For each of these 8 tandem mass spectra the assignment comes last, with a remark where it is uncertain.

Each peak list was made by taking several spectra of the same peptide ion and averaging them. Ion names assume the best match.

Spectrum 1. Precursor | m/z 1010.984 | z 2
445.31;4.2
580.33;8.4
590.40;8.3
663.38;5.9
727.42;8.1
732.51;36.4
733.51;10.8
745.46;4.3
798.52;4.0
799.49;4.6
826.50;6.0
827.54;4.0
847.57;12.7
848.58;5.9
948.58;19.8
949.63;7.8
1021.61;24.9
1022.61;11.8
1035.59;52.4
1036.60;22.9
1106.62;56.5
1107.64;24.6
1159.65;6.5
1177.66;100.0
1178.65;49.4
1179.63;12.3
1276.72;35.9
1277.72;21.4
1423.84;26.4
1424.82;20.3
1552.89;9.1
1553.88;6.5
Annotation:
ion	m/z
b5-H2O	580.33
y6	590.40
b6-H2O	727.42
y8	732.51
y8 13C	733.51
b6	745.46
b7-H2O	826.50
y9	847.57
y9 13C	848.58
y10	948.58
y10 13C	949.63
y11	1035.59
y11 13C	1036.60
y12	1106.62
y12 13C	1107.64
y13-H2O	1159.65
y13	1177.66
y13 13C	1178.65
y14	1276.72
y14 13C	1277.72
y15	1423.84
y15 13C	1424.82
y16	1552.89
y16 13C	1553.88
Assignment: YFGTEFVAASTDAATGVASR
Chance of being right: 0.99
Also possible: none found
Modified residues: none | Elemental formula: C89H133N23O31

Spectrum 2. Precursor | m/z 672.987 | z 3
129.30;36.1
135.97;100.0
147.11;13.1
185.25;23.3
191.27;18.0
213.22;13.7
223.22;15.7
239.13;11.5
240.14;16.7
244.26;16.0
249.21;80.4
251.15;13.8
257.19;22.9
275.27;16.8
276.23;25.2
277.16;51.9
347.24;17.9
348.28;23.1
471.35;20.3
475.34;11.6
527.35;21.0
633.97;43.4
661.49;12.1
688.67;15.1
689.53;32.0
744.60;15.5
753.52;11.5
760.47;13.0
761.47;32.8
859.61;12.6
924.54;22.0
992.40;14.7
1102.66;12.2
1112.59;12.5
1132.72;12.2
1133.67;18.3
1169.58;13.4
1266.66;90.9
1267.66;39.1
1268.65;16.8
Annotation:
ion	m/z
immonium Y	135.97
y1	147.11
a2	249.21
y3-H2O	257.19
y3	275.27
b2	277.16
b3	348.28
y5	527.35
y12(2+)	633.97
y7	761.47
y8	924.54
y10	1112.59
y11	1169.58
y12	1266.66
y12 13C	1267.66
Assignment: YLAFQQPGSTYSFHDAGK
Chance of being right: 0.99
Also possible: none found
Modified residues: none | Elemental formula: C93H129N23O28

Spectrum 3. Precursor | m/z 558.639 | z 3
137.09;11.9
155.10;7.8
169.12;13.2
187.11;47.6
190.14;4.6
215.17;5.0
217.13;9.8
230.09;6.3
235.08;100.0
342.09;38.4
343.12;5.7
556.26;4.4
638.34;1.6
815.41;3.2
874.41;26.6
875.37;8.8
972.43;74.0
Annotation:
ion	m/z
a2	235.08
y7	874.41
y7 13C	875.37
Assignment: YVDLIVPGYTHLQR
Chance of being right: 0.60
Also possible: none found

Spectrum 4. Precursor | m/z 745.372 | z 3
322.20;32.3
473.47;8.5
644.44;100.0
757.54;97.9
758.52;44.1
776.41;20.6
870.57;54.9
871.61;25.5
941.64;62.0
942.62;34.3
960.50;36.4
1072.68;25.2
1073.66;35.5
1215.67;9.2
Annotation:
ion	m/z
b3	322.20
y6	644.44
y7	757.54
y7 13C	758.52
y8	870.57
y8 13C	871.61
y9	941.64
y9 13C	942.62
y10	1072.68
Assignment: YASPVPSHADHMAILAAPETR
Chance of being right: 0.90
Also possible: none found
Modified residues: none | Elemental formula: C98H152N28O30S

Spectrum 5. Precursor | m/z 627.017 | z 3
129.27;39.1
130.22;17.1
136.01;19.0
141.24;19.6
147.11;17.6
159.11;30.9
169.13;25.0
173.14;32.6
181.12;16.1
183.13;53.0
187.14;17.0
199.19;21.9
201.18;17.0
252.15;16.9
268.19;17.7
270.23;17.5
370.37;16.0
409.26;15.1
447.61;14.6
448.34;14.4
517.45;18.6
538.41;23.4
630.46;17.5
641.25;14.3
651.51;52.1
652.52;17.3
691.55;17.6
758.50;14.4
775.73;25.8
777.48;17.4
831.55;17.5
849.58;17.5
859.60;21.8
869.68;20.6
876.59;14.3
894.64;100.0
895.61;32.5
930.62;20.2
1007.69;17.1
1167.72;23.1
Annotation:
ion	m/z
y1-H2O	129.27
y1	147.11
a2	173.14
b2-H2O	183.13
b2	201.18
b4-H2O	409.26
y4	448.34
y14(3+)	517.45
y11(2+)	641.25
y12(2+)	691.55
y14(2+)	775.73
y8-H2O	876.59
y8	894.64
y8 13C	895.61
y9	1007.69
y10	1167.72
Assignment: VTEPATLC[Carbamidomethyl]IPHLVTSLK
Chance of being right: 0.99
Also possible: none found
Modified residues: carbamidomethylation on C8 | Elemental formula: C84H143N21O25S

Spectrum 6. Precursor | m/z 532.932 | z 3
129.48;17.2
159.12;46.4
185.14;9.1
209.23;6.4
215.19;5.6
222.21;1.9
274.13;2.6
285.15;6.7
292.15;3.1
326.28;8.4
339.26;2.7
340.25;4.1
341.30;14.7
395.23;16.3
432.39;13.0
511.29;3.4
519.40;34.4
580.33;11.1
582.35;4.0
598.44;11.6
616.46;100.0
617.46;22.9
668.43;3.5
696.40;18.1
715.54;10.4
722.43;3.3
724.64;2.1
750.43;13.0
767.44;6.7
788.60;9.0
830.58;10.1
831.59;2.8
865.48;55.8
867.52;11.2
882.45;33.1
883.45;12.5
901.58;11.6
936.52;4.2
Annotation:
ion	m/z
immonium W	159.12
a2	274.13
b2-NH3	285.15
y4	432.39
y5	519.40
y6-H2O	598.44
y6	616.46
y6 13C	617.46
a5	668.43
b5	696.40
y7	715.54
b6-NH3	750.43
b6	767.44
y8	830.58
y8 13C	831.59
b7	882.45
b7 13C	883.45
y9	901.58
Assignment: WDWHAADVPSALTK
Chance of being right: 0.90
Also possible: none found
Modified residues: none | Elemental formula: C74H105N19O21

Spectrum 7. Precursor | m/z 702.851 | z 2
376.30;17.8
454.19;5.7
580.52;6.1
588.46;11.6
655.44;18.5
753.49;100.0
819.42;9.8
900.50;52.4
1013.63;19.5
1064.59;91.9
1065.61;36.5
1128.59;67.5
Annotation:
ion	m/z
y6	753.49
y7	900.50
y8	1013.63
y9	1128.59
Assignment: YLDLM[Oxidation]VNHEVR
Chance of being right: 0.90
Also possible: none found
Modified residues: oxidation on M5 | Elemental formula: C61H97N17O19S

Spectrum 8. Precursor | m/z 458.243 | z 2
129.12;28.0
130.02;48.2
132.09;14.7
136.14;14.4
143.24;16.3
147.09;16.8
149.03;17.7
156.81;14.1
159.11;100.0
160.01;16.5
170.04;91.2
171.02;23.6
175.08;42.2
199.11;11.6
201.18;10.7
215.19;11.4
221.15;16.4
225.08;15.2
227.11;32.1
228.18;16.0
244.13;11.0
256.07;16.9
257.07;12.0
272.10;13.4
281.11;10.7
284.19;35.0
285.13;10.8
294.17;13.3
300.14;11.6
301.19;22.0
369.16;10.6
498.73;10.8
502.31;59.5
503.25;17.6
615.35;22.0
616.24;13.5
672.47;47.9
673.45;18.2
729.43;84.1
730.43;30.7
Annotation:
ion	m/z
y1	175.08
b2	244.13
b3	301.19
y5	502.31
y5 13C	503.25
y6	615.35
y7	672.47
y7 13C	673.45
y8	729.43
y8 13C	730.43
Assignment: WGGLGGNVR
Chance of being right: 0.99
Also possible: none found
Modified residues: none | Elemental formula: C40H62N14O11

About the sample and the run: The biological source of the sample is Zea mays. The fragmentation method was HCD. Fragment masses are of low resolution, good to about 0.5 m/z.